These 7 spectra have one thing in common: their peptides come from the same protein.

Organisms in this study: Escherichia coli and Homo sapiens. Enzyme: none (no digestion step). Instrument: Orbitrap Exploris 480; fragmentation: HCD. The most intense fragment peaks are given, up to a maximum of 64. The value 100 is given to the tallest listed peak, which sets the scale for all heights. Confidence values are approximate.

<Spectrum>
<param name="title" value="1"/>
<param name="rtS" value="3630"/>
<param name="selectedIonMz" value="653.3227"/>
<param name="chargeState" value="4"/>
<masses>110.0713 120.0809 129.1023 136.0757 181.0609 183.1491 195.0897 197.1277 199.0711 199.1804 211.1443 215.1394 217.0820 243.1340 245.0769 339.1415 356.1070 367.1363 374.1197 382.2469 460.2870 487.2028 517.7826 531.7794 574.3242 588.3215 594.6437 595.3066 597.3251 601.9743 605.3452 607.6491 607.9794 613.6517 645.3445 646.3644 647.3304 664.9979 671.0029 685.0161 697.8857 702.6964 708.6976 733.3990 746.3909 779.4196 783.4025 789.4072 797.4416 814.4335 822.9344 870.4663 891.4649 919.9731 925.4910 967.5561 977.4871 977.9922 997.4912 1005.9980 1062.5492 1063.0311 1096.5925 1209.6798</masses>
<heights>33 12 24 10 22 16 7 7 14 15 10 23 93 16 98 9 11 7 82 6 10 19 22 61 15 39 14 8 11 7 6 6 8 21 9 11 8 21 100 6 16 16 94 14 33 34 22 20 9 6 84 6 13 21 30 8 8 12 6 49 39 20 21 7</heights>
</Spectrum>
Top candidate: DEELLGDGHSYSPRAIHSWLTRA (prob. 99%)
Fragment annotation: 671.0029 y18³⁺; 245.0769 b2; 708.6976 y19³⁺; 217.0820 a2; 822.9344 y14²⁺; 374.1197 b3; 1005.9980 y18²⁺; 1062.5492 y19²⁺; 779.4196 y13²⁺; 110.0713 imm(H); 746.3909 y20³⁺; 215.1394 internal-LT; 919.9731 y16²⁺; 613.6517 y16³⁺; 789.4072 y21³⁺; 487.2028 b4; 697.8857 y12²⁺; 243.1340 internal-EL; 733.3990 y6; 594.6437 y15³⁺; 891.4649 y15²⁺; 977.9922 y17²⁺ 13C; 646.3644 y5; 597.3251 y10-NH3²⁺; 356.1070 b3-H2O; 460.2870 y4; 136.0757 imm(Y); 977.4871 y17²⁺; 195.0897 internal-GH; 197.1277 internal-LT-H2O; 367.1363 internal-GDGH; 997.4912 y18-NH3²⁺; 870.4663 y7

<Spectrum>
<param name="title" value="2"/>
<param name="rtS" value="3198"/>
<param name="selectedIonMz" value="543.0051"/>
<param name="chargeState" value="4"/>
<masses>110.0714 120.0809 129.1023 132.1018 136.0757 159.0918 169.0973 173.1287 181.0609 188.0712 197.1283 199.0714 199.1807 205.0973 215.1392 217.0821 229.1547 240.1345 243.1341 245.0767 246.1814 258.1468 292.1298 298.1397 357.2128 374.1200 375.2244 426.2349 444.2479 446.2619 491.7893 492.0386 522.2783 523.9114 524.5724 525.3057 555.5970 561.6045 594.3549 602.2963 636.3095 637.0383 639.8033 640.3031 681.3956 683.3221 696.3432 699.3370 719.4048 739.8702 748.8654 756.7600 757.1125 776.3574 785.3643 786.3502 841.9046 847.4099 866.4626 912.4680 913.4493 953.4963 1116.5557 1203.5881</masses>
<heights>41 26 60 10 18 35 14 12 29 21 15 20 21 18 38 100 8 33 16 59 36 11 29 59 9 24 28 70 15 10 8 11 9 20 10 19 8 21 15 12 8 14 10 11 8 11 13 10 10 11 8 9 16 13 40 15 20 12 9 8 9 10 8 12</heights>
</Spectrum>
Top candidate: DEELLGDGHSYSPRAIHSW (prob. 99%)
Fragment annotation: 217.0821 a2; 245.0767 b2; 110.0714 imm(H); 785.3643 y14²⁺; 159.0918 imm(W); 292.1298 y2; 374.1200 b3; 561.6045 y15³⁺; 841.9046 y15²⁺; 523.9114 y14³⁺; 136.0757 imm(Y); 205.0973 y1; 776.3574 y14-H2O²⁺; 1203.5881 y10; 602.2963 y10²⁺; 699.3370 y12²⁺; 953.4963 y8; 866.4626 y7; 1116.5557 y9

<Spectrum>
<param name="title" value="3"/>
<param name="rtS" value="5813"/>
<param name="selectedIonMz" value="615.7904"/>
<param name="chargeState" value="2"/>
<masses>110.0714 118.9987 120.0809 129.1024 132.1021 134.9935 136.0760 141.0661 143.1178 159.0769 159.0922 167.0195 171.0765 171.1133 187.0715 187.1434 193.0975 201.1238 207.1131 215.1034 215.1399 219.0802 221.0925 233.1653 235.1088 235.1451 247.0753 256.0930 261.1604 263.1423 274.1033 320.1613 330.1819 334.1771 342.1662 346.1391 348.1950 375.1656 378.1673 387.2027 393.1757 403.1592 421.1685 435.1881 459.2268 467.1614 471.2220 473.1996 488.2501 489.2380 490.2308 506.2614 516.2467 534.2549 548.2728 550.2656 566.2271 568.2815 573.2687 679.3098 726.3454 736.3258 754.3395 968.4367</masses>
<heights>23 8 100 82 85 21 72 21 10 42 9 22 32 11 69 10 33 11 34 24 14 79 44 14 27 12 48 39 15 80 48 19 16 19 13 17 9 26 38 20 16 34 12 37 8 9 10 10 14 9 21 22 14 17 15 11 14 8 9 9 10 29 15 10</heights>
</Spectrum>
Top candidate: GESFLGYVDML (prob. 99%)
Fragment annotation: 120.0809 imm(F); 132.1021 y1; 263.1423 y2; 219.0802 internal-DM-CO; 136.0760 imm(Y); 187.0715 b2; 247.0753 internal-DM; 274.1033 b3; 221.0925 internal-GY; 159.0769 a2; 256.0930 b3-H2O; 378.1673 y3; 435.1881 internal-GYVD; 207.1131 internal-SF-CO; 403.1592 b4-H2O; 193.0975 internal-GY-CO; 736.3258 b7-H2O; 235.1088 internal-SF; 215.1034 internal-VD; 506.2614 a5; 334.1771 internal-LGY; 320.1613 internal-GYV; 534.2549 b5; 393.1757 a4; 754.3395 b7; 261.1604 internal-FL; 233.1653 internal-FL-CO; 516.2467 b5-H2O; 421.1685 b4; 171.1133 internal-LG; 968.4367 b9; 726.3454 a7; 143.1178 internal-LG-CO; 679.3098 y6-H2O; 573.2687 b6-H2O; 459.2268 y4-H2O

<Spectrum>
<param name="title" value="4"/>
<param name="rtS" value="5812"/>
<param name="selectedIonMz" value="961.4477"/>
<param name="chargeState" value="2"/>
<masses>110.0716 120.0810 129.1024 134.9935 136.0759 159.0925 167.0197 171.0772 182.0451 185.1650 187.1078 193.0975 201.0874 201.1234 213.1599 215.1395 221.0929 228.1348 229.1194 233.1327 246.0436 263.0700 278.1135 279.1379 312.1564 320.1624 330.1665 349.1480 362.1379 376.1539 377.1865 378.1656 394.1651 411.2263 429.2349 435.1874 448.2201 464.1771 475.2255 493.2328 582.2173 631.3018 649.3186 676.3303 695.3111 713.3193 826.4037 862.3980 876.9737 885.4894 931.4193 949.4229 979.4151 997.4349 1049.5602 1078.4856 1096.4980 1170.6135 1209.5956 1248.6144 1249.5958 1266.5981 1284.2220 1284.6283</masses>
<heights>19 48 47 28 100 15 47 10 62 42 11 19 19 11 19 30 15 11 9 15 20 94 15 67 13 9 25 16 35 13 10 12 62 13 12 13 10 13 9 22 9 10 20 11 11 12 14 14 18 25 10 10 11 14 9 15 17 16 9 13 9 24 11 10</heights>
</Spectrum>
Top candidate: VIGGYADGESFLGYVDM(ox)L (prob. 99%)
Fragment annotation: 136.0759 imm(Y); 279.1379 y2; 394.1651 y3; 120.0810 imm(F); 185.1650 a2; 362.1379 internal-VDM(ox); 215.1395 y2-CH4SO; 330.1665 y3-CH4SO; 1266.5981 b13; 493.2328 y4; 649.3186 y6-CH4SO; 213.1599 b2; 1096.4980 b11; 278.1135 internal-GGY; 1078.4856 b11-H2O; 862.3980 b9; 826.4037 y7; 376.1539 y3-H2O; 435.1874 internal-GYVD; 713.3193 y6; 429.2349 y4-CH4SO; 378.1656 internal-YVD; 676.3303 b7; 228.1348 internal-IGG; 695.3111 y6-H2O; 931.4193 b10-H2O; 949.4229 b10; 1209.5956 b12; 320.1624 internal-GYV; 475.2255 y4-H2O

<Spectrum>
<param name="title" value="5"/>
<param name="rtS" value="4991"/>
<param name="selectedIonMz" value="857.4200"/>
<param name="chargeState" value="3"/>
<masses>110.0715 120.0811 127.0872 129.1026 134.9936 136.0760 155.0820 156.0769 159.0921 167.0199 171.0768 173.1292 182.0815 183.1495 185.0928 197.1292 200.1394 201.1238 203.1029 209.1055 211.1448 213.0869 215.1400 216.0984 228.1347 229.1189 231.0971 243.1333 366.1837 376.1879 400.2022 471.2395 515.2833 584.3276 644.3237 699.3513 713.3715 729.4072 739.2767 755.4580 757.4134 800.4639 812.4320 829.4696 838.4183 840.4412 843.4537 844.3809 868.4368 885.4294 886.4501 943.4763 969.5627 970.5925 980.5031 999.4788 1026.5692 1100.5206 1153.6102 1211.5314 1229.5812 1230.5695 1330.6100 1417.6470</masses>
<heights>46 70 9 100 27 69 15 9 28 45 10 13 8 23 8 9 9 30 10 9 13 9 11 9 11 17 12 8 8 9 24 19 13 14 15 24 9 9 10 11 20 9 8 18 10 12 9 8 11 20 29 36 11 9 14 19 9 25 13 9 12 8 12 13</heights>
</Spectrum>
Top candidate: TEKGVEIEGPLSTETNWDIAHMI (prob. 99%)
Fragment annotation: 110.0715 imm(H); 943.4763 b9; 886.4501 b8; 159.0921 imm(W); 1100.5206 y9; 699.3513 y6; 400.2022 y3; 757.4134 b7; 885.4294 y7; 999.4788 y8; 471.2395 y4; 644.3237 b6; 584.3276 y5; 1417.6470 y12; 515.2833 b5; 1153.6102 b11; 231.0971 b2; 1330.6100 y11; 1229.5812 y10; 868.4368 b8-H2O; 203.1029 a2; 213.0869 b2-H2O

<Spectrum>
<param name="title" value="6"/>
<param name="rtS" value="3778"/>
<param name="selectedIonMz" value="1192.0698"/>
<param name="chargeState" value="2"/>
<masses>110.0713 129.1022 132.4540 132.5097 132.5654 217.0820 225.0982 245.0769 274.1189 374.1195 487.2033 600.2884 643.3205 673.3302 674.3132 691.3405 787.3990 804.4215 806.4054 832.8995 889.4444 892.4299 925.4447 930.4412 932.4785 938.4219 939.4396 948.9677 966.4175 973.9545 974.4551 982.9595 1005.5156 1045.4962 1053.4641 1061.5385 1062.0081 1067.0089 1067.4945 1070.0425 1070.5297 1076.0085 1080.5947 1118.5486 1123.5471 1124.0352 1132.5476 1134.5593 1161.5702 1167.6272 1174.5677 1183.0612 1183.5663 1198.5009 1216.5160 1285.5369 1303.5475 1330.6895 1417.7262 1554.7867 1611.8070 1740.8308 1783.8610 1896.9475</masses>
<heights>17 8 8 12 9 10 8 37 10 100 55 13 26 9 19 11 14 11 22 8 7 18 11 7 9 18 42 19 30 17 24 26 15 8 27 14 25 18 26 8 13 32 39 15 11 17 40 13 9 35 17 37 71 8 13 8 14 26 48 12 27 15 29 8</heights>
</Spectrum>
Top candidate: DEELLGDGHSYSPRAIHSWLT (prob. 99%)
Fragment annotation: 374.1195 b3; 1183.5663 precursor-NH3²⁺; 487.2033 b4; 1417.7262 y12; 939.4396 b17²⁺; 1132.5476 b20²⁺; 1080.5947 y9; 245.0769 b2; 1183.0612 precursor-H2O²⁺; 1167.6272 y10; 1076.0085 b19²⁺; 966.4175 b9; 1783.8610 y16; 1611.8070 y14; 643.3205 y5; 982.9595 b18²⁺; 1067.4945 b19-NH3²⁺; 1330.6895 y11; 974.4551 b18-NH3²⁺; 806.4054 y14²⁺; 948.9677 y17²⁺; 892.4299 y16²⁺; 938.4219 a9; 973.9545 b18-H2O²⁺; 110.0713 imm(H); 1124.0352 b20-NH3²⁺; 1005.5156 y18²⁺; 1740.8308 b16; 1303.5475 b12; 600.2884 b5; 1216.5160 b11; 1134.5593 y20²⁺; 1554.7867 y13; 1123.5471 b20-H2O²⁺; 217.0820 a2; 274.1189 internal-SW; 1285.5369 b12-H2O; 225.0982 internal-HS; 1198.5009 b11-H2O; 1070.0425 y19²⁺; 1896.9475 y17; 930.4412 b17-H2O²⁺

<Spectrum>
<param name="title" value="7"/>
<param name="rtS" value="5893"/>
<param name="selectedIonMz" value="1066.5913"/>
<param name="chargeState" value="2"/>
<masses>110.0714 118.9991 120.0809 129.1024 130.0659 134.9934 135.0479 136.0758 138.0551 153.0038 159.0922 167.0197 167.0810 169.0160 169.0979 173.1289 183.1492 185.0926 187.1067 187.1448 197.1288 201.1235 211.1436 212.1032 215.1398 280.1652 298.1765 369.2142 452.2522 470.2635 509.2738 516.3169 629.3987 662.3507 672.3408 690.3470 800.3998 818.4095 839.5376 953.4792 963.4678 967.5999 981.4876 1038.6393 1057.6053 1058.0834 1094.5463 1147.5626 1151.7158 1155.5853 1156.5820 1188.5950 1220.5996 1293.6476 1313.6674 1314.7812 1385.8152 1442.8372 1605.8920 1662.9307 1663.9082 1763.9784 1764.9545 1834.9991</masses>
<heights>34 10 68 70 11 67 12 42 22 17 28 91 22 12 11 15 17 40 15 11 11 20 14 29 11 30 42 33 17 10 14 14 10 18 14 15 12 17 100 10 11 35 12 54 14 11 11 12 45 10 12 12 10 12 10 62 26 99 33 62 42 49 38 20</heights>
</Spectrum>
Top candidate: PSLATGYGAYLAQPLLREVL (prob. 99%)
Fragment annotation: 839.5376 y7; 1442.8372 y13; 1662.9307 y15; 1314.7812 y11; 1038.6393 y9; 1763.9784 y16; 1151.7158 y10; 136.0758 imm(Y); 298.1765 b3; 185.0926 b2; 967.5999 y8; 1605.8920 y14; 369.2142 b4; 280.1652 b3-H2O; 1385.8152 y12; 167.0810 b2-H2O; 201.1235 internal-SL; 1834.9991 y17; 662.3507 a7; 183.1492 internal-PL-CO; 818.4095 b9; 452.2522 b5-H2O; 690.3470 b7; 173.1289 internal-SL-CO; 509.2738 b6-H2O; 211.1436 internal-PL; 672.3408 b7-H2O; 516.3169 y4; 1293.6476 b13; 800.3998 b9-H2O; 1094.5463 b11; 963.4678 b10-H2O; 1058.0834 precursor-NH3²⁺; 470.2635 b5; 629.3987 y5

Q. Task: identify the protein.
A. Proteasome subunit beta type-4 (PSMB4, P28070, Homo sapiens).

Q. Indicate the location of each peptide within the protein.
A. DEELLGDGHSYSPRAIHSW (118-136), DEELLGDGHSYSPRAIHSWLT (118-138), DEELLGDGHSYSPRAIHSWLTRA (118-140), VIGGYADGESFLGYVDML (156-173), GESFLGYVDML (163-173), PSLATGYGAYLAQPLLREVL (180-199), TEKGVEIEGPLSTETNWDIAHMI (238-260).

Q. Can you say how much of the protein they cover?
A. The peptides include 84 of the 264 residues of the protein (32%).